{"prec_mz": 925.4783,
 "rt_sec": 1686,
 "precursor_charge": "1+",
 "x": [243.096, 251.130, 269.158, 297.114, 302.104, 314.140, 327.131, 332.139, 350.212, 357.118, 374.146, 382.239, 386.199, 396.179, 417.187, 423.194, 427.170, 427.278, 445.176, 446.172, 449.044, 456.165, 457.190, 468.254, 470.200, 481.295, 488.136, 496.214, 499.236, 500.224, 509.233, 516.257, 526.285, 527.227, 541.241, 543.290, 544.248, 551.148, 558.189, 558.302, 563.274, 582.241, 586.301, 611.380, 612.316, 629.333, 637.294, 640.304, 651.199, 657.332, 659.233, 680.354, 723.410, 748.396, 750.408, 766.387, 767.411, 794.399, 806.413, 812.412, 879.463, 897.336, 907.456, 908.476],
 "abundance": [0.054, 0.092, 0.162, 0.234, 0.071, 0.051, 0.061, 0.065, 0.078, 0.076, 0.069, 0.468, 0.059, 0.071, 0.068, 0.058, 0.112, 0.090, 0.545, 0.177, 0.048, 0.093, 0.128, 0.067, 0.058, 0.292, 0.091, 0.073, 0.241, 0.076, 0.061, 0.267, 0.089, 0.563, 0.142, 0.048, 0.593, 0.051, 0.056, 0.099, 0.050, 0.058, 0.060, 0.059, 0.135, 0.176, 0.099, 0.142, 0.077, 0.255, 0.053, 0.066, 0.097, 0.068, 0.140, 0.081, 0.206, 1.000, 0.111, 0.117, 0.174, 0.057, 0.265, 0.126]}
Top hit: MANGAVIHL
Probability correct: 99%
Mods: none | Precursor error: -15.2 ppm | Protein match: Splicing factor 3A subunit 1 (SF3A1, Q15459) | Neutral mass: 924.471 Da | Residues the ladder does not order: M1-A2, N3-G4
Annotation: y2+ at 269.158, internal ANGA at 314.140, internal VIH at 350.212, b4-NH3+ at 357.118, b4+ at 374.146, y3+ at 382.239, a5+ at 417.187, b5-H2O+ at 427.170, b5+ at 445.176, b5+ isotope at 446.172, a6+ at 516.257, b6-NH3+ at 527.227, b6+ at 544.248, a7+ at 629.333, b7-NH3+ at 640.304, b7+ at 657.332, y7+ at 723.410, a8+ at 766.387, b8+ at 794.399, parent-H2O+ at 907.456, parent-NH3+ at 908.476

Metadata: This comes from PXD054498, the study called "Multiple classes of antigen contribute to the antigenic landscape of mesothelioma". The sample comes from Homo sapiens. Sample details: material: pleural effusion cells; clinical group: epithelioid malignant pleural mesothelioma; extract: HLA class I peptides (W6/32 immunoprecipitation). The peptides were not produced by a protease digestion step. Mass spectrometer: Bruker Daltonics timsTOF series.